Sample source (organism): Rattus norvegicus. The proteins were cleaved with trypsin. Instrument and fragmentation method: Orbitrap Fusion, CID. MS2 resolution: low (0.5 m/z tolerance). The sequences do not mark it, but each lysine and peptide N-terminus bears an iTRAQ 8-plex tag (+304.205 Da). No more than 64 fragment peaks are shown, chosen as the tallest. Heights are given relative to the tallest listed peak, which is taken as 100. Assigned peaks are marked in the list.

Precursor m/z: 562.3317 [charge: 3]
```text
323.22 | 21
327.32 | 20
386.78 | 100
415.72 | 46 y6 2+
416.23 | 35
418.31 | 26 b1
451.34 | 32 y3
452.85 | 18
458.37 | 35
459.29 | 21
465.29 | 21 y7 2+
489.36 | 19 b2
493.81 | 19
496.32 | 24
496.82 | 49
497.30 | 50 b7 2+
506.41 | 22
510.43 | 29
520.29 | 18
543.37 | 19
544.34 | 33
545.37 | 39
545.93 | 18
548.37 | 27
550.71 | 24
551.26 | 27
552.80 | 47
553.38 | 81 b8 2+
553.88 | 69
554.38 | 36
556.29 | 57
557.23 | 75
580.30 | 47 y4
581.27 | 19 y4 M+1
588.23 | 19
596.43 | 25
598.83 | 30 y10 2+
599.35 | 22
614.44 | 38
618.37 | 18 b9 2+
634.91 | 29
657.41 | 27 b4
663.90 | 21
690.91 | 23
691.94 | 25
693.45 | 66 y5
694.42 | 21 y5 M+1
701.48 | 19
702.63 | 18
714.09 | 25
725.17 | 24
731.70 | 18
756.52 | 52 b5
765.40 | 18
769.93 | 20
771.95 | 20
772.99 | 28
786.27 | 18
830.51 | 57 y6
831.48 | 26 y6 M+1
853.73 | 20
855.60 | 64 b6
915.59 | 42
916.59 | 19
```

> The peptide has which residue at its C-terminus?
Arginine, symbol R.

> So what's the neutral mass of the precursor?
It comes to 1683.973 Da, via (m/z − 1.00728) × 3.

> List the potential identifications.
#1 IAPAVVHIELYR: 99%

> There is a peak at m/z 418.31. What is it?
The peak at m/z 418.31 is assigned to b1, which represents the first residue (I), charge 1+.

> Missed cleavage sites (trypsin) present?
No, none.